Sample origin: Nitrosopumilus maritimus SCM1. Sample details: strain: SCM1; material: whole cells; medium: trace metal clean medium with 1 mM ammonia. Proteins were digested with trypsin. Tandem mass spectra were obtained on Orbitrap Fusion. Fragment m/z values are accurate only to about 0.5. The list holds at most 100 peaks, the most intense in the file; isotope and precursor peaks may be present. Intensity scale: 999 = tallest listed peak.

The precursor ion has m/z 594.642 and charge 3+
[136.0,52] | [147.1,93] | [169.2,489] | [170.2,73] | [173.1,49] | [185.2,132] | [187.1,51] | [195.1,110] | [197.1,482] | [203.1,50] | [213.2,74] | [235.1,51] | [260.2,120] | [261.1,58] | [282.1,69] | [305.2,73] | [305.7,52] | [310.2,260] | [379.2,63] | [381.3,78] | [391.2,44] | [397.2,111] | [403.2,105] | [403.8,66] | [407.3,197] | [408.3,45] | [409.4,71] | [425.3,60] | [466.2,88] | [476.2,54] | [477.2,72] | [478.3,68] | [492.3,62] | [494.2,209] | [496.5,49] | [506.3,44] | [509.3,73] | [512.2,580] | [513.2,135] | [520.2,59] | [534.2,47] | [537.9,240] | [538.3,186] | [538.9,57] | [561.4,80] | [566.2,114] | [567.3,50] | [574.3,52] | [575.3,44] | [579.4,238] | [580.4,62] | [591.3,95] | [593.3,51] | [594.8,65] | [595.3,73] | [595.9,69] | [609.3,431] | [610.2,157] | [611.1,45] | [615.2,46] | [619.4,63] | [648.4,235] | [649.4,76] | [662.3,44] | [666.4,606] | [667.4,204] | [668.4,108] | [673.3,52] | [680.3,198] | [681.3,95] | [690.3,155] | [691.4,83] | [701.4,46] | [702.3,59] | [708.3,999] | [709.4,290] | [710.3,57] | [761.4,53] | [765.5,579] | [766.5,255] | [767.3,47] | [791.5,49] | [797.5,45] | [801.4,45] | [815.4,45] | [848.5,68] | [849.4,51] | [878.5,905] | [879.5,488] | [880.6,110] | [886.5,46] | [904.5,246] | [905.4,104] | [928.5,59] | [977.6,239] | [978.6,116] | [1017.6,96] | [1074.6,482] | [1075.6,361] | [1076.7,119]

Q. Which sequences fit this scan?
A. GHSDDPVPVLVSGDFIK [0.99]

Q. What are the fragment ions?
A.
ion	m/z
y1	147.1
b2	195.1
y2	260.2
b3	282.1
b6²⁺	305.2
b4-H2O	379.2
b4	397.2
b8²⁺	403.2
y3	407.3
y3+i	408.3
b5-H2O	494.2
b10²⁺	509.3
b5	512.2
b5+i	513.2
y10²⁺	537.9
y5-H2O	561.4
y5	579.4
y5+i	580.4
b6-H2O	591.3
b6	609.3
b6+i	610.2
y6-H2O	648.4
y6	666.4
y6+i	667.4
a7	680.3
b7-H2O	690.3
b7-H2O+i	691.4
b7	708.3
b7+i	709.4
y7	765.5
y7+i	766.5
y8	878.5
y8+i	879.5
b9-H2O	886.5
b9	904.5
b9+i	905.4
y9	977.6
y9+i	978.6
b10	1017.6
y10	1074.6
y10+i	1075.6

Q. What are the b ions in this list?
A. b2, b3, b4, b5, b6, b7, b8, b9 and b10.

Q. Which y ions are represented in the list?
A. y1, y2, y3, y5, y6, y7, y8, y9 and y10.

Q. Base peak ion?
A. Ion: b7. m/z: 708.3. Corresponds to the first 7 residues (GHSDDPV), charge 1+.